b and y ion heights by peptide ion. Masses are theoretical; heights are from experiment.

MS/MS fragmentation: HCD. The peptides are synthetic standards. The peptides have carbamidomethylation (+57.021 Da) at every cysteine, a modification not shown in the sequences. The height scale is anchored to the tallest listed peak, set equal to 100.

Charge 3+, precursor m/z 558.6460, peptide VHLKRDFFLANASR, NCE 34
175.119 11 y1
237.135 47 b2
259.638 1 y5(2+)
262.151 2 y2
317.711 1 b5(2+)
333.188 5 y3
350.219 7 b3
375.224 3 b6(2+)
389.714 1 y7(2+)
447.231 16 y4
448.759 2 b7(2+)
463.248 1 y8(2+)
518.268 35 y5
522.293 6 b8(2+)
578.835 4 b9(2+)
598.812 5 y10(2+)
614.353 2 b10(2+)
631.352 16 y6
662.860 33 y11(2+)
671.375 1 b11(2+)
706.893 1 b12(2+)
719.402 100 y12(2+)
749.442 1 b6
778.421 5 y7
787.931 11 y13(2+)
896.510 1 b7
925.489 4 y8
1040.516 3 y9
1043.578 1 b8

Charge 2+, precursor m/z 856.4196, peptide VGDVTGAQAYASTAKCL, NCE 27
132.102 1 y1
157.097 5 b2
272.124 100 b3
292.133 45 y2
371.193 21 b4
420.228 33 y3
472.240 16 b5
491.265 18 y4
529.262 8 b6
556.774 1 y10(2+)
592.312 18 y5
600.299 14 b7
671.327 5 y13(2+)
679.344 38 y6
720.861 3 y14(2+)
728.357 12 b8
750.381 36 y7
790.872 3 b16(2+)
799.394 15 b9
806.885 2 y16(2+)
913.445 33 y8
962.458 7 b10
984.482 35 y9
1033.495 7 b11
1112.541 28 y10
1120.527 2 b12
1183.578 16 y11
1221.575 1 b13
1240.599 57 y12
1292.612 2 b14
1341.647 53 y13
1420.707 1 b15
1440.715 3 y14
1555.742 1 y15
1612.764 1 y16

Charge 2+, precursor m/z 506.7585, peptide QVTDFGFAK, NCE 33
147.113 42 y1
218.150 38 y2
228.134 8 b2
329.182 1 b3
365.218 15 y3
393.195 4 y7(2+)
422.240 45 y4
569.308 79 y5
684.335 47 y6
785.383 100 y7
795.367 2 b7
866.404 2 b8
884.451 8 y8

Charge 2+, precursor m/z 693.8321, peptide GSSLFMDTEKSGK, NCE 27
145.061 1 b2
147.113 4 y1
204.134 7 y2
232.093 9 b3
291.166 17 y3
345.177 15 b4
419.261 11 y4
448.213 1 y8(2+)
492.245 10 b5
521.747 23 y9(2+)
548.304 4 y5
578.289 24 y10(2+)
621.805 34 y11(2+)
623.286 5 b6
649.352 24 y6
665.321 8 y12(2+)
738.313 4 b7
764.378 45 y7
839.360 3 b8
895.419 95 y8
968.403 1 b9
1042.487 100 y9
1096.498 3 b10
1155.571 9 y10
1183.530 4 b11
1240.551 4 b12
1242.604 4 y11

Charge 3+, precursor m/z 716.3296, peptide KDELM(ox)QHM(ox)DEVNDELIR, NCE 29
175.119 48 y1
244.129 19 b2
288.203 11 y2
373.172 8 b3
401.287 17 y3
449.708 27 b7(2+)
486.256 8 b4
523.226 27 b8(2+)
530.330 54 y4
580.739 32 b9(2+)
625.290 6 y10(2+)
633.291 10 b5
693.820 35 y11(2+)
694.795 13 b11(2+)
751.816 5 b12(2+)
759.400 100 y6
761.350 11 b6
809.330 11 b13(2+)
831.367 14 y13(2+)
858.468 51 y7
873.851 9 b14(2+)
887.909 13 y14(2+)
898.409 21 b7
930.393 11 b15(2+)
952.430 21 y15(2+)
987.511 38 y8
1009.943 42 y16(2+)
1102.537 58 y9
1249.573 12 y10
1386.632 4 y11

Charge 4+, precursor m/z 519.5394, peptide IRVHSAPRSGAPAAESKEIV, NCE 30
118.086 11 y1
231.170 3 y2
253.664 2 b4(2+)
270.192 1 b2
288.174 2 y5(2+)
297.180 3 b5(2+)
332.698 2 b6(2+)
352.695 1 y6(2+)
360.213 1 y3
378.216 6 b11(3+)
388.213 1 y7(2+)
410.567 3 b12(3+)
434.246 8 b13(3+)
457.925 2 b14(3+)
459.275 1 b8(2+)
472.258 3 y9(2+)
488.308 2 y4
500.939 1 b15(3+)
506.320 1 b4
523.946 1 y16(3+)
531.302 1 b10(2+)
566.820 100 b11(2+)
572.648 2 b17(3+)
575.340 14 y5
615.347 1 b12(2+)
615.662 27 b18(3+)
650.865 60 b13(2+)
653.357 12 b19(3+)
654.689 1 y19(3+)
664.389 1 b6
686.384 32 b14(2+)
704.383 10 y6
706.381 4 y14(2+)
741.899 1 y15(2+)
750.905 13 b15(2+)
775.420 9 y7
785.415 5 y16(2+)
794.421 9 b16(2+)
846.457 3 y8
858.469 2 b17(2+)
922.990 1 b18(2+)